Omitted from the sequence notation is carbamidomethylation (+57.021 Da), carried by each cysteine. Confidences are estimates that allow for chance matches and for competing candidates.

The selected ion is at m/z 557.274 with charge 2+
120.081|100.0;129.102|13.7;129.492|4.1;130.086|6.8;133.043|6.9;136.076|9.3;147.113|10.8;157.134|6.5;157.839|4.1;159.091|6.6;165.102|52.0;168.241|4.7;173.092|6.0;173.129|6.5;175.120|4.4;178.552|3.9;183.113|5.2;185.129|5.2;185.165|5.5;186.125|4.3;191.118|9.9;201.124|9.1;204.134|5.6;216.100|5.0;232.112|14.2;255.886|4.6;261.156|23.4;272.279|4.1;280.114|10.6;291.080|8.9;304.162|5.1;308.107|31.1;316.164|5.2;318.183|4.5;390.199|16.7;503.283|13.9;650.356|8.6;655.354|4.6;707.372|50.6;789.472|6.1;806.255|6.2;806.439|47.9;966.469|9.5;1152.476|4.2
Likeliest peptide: FCVGFLEGGK (99%)
Modifications: only the fixed ones; Formula: C51H76N12O14S; Calculated mass: 1112.5325 Da; Share of listed intensity explained: 63%; Measured neutral mass: 1112.533 Da; Peptide ends: one end was not made by the enzyme; Stretches of unproven order: none
Fragment ions:
F immonium 120.081
y1-H2O 129.102
y1-NH3 130.086
C(cam) immonium 133.043
y1 147.113
y2-H2O 186.125
y2 204.134
y3 261.156
a2 280.114
b2 308.107
GFL internal 318.183
y4 390.199
y5 503.283
y6 650.356
y7 707.372
y8 806.439
y9 966.469

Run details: Taxon: Homo sapiens. Proteins were digested with trypsin. Mass spectrometer: Orbitrap Exploris 480. Fragmentation method: HCD.